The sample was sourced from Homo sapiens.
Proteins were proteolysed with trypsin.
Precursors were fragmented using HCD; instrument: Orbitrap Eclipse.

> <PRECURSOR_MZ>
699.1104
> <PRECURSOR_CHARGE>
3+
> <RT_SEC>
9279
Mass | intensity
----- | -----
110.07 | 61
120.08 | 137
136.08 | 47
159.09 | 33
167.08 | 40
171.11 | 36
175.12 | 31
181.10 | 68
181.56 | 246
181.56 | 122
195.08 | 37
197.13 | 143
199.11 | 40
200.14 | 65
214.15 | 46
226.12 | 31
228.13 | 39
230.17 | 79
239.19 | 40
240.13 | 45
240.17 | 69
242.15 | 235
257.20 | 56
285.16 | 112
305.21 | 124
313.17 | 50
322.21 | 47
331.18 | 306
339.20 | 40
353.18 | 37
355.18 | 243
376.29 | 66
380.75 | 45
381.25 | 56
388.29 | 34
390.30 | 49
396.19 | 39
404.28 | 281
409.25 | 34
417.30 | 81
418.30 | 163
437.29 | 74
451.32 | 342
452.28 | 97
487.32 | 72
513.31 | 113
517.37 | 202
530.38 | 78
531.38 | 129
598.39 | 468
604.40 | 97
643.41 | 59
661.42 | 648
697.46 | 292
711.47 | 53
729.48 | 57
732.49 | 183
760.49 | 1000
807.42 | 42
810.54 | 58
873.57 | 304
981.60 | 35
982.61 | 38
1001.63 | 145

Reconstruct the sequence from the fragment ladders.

The uncharged mass of the precursor at m/z 699.1104 (3+) is 2094.309 Da.

y series, C-terminal residue first, counted from water plus a proton (19.018):
y1 451.32: +432.30 = K(+304.21)
y2 598.39: +147.07 = F
y3 697.46: +99.07 = V
y4 810.54: +113.08 = L/I
y6 981.60: +171.06 = a gap that could be G + N
Last y ion to MH+: 1113.72 = a stretch of undetermined residues

b ladder, starting at 1.007 for a proton, read from the N-terminus:
b1 404.28: +403.27 = V with the terminal +304.21
b2 517.37: +113.09 = L/I
b3 604.40: +87.03 = S
b4 661.42: +57.02 = G
b5 760.49: +99.07 = V
b6 873.57: +113.08 = L/I
b7 1001.63: +128.06 = Q

From b 1001.63, y 981.60 and the neutral mass: 113.09 = L/I

These singly charged ions give only part of the sequence: (tmtpro)-VLSGVLQL[gap 171.06]LVFK(tmtpro). Any L could be I.

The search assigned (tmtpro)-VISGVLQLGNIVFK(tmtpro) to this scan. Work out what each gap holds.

GN accounts for the 171.06 gap (calc. 171.064).
Total: 2094.306 Da calculated, 2094.309 Da from the precursor.

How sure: very high
Annotation: 760.49 [b5]; 661.42 [b4]; 598.39 [y2]; 451.32 [y1]; 873.57 [b6]; 697.46 [y3]; 404.28 [b1]; 242.15 [LQ internal]; 517.37 [b2]; 732.49 [a5]; 1001.63 [b7]; 120.08 [imm(F)]; 305.21 [tag ion]; 285.16 [LGN internal]; 604.40 [b3]; 376.29 [a1]; 200.14 [NI-CO internal]; 643.41 [b4-H2O]; 810.54 [y4]; 214.15 [LQ-CO internal]; 228.13 [NI internal]; 982.61 [y6 13C]; 171.11 [LG internal]; 981.60 [y6]